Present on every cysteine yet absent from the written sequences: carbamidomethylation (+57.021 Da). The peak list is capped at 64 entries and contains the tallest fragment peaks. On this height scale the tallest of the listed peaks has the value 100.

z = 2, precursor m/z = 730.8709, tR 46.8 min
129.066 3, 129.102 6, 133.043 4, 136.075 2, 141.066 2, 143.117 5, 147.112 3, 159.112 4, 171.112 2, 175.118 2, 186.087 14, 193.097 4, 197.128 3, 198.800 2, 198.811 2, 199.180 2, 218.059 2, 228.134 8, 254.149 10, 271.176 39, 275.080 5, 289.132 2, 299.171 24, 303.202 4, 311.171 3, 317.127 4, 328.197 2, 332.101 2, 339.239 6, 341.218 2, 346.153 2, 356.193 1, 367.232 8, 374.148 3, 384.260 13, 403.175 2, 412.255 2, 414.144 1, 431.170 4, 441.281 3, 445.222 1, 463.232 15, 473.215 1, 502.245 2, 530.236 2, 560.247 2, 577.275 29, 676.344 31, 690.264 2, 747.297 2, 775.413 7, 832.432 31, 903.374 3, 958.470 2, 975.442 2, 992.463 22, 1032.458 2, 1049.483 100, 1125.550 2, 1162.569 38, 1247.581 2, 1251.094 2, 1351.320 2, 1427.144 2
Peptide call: AGGLLGCGVVNCGVK [very strong]
Mods: only the fixed ones | Mass error: -0.2 ppm | Bonds covered: 12 of 14 | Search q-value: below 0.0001 | Order not fixed by the main ion series: A1-G2, G13-V14
Annotation: 129.066 [b(2)]; 129.102 [y(1)-H2O]; 133.043 [immonium C(cam)]; 143.117 [int. GL-CO]; 147.112 [y(1)]; 171.112 [int. GL]; 186.087 [b(3)]; 218.059 [int. GC]; 228.134 [int. GGL]; 271.176 [a(4)]; 275.080 [int. NC]; 299.171 [b(4)]; 303.202 [y(3)]; 317.127 [int. CGV]; 332.101 [int. NCG]; 341.218 [int. GGLL]; 374.148 [int. VNC]; 384.260 [a(5)]; 412.255 [b(5)]; 431.170 [int. VNCG]; 445.222 [y(4)-H2O]; 463.232 [y(4)]; 473.215 [int. VVNC]; 560.247 [y(5)-NH3]; 577.275 [y(5)]; 676.344 [y(6)]; 775.413 [y(7)]; 832.432 [y(8)]; 975.442 [y(9)-NH3]; 992.463 [y(9)]; 1032.458 [y(10)-NH3]; 1049.483 [y(10)]; 1162.569 [y(11)]

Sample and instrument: The sample was prepared from Schistosoma mansoni. Sample details: material: esophageal fragment of adult worm; time: adult, 45 days after mouse infection. The digest was prepared with trypsin. The instrument in this experiment was Q Exactive HF.